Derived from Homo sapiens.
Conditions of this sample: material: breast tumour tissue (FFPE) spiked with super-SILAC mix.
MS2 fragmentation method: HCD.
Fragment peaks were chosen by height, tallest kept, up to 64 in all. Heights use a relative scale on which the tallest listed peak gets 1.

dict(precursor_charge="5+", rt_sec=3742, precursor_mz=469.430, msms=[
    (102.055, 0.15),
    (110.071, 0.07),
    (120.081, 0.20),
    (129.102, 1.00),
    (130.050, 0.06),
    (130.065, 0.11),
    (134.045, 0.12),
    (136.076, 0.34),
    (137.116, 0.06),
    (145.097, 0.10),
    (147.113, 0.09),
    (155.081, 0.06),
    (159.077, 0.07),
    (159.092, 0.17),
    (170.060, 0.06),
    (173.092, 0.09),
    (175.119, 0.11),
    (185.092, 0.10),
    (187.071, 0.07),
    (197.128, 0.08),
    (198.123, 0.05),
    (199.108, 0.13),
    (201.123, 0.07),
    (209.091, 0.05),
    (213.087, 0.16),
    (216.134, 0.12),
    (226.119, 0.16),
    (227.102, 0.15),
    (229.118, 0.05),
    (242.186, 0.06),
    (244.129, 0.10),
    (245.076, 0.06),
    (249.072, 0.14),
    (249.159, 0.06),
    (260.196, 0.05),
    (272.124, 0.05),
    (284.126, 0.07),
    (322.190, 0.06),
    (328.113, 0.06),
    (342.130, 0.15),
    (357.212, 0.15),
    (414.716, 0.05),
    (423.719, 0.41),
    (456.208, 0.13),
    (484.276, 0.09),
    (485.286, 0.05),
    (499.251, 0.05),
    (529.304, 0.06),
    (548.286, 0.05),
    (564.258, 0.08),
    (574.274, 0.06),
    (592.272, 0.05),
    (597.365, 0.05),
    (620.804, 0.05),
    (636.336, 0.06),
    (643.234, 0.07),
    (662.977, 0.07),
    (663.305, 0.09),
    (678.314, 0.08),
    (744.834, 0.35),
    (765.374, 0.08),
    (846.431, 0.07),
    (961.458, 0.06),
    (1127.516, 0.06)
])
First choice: IKDPDASKPEDWDERAKIDD
Estimated confidence: 0.90
Alternatives: nothing close
Modifications: none | Share of listed intensity explained: 34% | Bonds covered: 9 of 19 | Protein: Calreticulin (CALR, P27797) | Residues: 208-227 | Protein's organism: Homo sapiens | Measured neutral mass: 2342.114 Da
Peaks accounted for: imm. E = 102.055 | y1 = 134.045 | imm. W = 159.092 | b2 = 242.186 | y2 = 249.072 | internal-PDA = 284.126 | internal-DPD = 328.113 | internal-PED = 342.130 | b3 = 357.212 | y7-H2O^2 = 414.716 | y7^2 = 423.719 | internal-KDPD = 456.208 | internal-ERAK = 485.286 | internal-PDASK = 499.251 | y9^2 = 574.274 | y15^3 = 592.272 | internal-PEDWD = 643.234 | y17^3 = 662.977 | y12^2 = 744.834 | y7 = 846.431 | y8 = 961.458